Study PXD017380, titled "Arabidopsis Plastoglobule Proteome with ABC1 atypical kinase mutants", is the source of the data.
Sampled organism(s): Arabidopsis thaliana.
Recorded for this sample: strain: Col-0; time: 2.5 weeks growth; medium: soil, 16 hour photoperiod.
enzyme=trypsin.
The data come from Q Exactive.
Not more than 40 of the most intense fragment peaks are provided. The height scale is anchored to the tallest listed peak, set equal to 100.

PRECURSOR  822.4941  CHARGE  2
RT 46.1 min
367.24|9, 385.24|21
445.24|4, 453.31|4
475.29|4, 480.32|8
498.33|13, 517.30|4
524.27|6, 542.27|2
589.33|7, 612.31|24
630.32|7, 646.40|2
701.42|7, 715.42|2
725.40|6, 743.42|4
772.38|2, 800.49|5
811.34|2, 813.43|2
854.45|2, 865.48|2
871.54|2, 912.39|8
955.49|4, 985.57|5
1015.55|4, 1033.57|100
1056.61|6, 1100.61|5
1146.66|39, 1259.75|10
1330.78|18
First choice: TLVAILPAYLNALSGK - near certain
Mods: none | Elemental formula: C77H130N18O21 | Monoisotopic mass: 1642.9658 Da | Error: +4.8 ppm | Explained intensity: 65% | Bond coverage: 8 of 15
Fragment matches: 367.24 b4-H2O, 475.29 y5, 480.32 b5-H2O, 498.33 b5, 517.30 y10²⁺, 589.33 y6, 630.32 internal-PAYLNA, 715.42 y14²⁺, 865.48 y8, 1015.55 y10-H2O, 1033.57 y10, 1146.66 y11, 1259.75 y12, 1330.78 y13